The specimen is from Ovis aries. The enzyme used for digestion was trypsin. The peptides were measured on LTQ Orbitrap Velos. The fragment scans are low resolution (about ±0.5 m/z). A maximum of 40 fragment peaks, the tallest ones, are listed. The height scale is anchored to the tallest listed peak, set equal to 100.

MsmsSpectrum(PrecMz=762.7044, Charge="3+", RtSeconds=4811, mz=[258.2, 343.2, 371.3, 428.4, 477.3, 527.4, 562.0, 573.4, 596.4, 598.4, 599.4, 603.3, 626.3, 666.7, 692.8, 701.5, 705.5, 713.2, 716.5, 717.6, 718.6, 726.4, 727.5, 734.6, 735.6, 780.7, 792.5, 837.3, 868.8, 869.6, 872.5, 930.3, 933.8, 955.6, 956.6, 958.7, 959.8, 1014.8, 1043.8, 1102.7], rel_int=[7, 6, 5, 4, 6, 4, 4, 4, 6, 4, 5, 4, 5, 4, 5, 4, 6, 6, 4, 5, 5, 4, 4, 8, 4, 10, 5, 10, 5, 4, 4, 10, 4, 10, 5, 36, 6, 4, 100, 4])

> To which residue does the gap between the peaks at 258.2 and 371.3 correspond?
That is a gap of 113.1, so it matches leucine or isoleucine (L/I) (residue mass 113.1).

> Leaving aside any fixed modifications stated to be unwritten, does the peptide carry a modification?
No modification to report.

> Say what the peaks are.
258.2 [b3], 371.3 [b4], 428.4 [b5], 477.3 [y4], 596.4 [b7-H2O], 701.5 [y12 2+], 705.5 [y6], 727.5 [b8], 780.7 [y14 2+], 792.5 [y7], 837.3 [y15 2+], 872.5 [y16 2+], 930.3 [y17 2+], 955.6 [y8], 956.6 [y8 iso1], 958.7 [y18 2+], 1043.8 [y20 2+], 1102.7 [y9]

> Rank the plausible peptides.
{"TVGLGDAISAEGLFYSEVHPHS": "near certain, 99%"}

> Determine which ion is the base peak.
At m/z 1043.8 the ion is y20 2+, which denotes the last 20 residues (GLGDAISAEGLFYSEVHPHS), charge 2+.

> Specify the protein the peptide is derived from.
ADP dependent glucokinase (ADPGK, A0AC11B223), residues 476 to 497.

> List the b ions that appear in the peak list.
b3, b4, b5 and b8.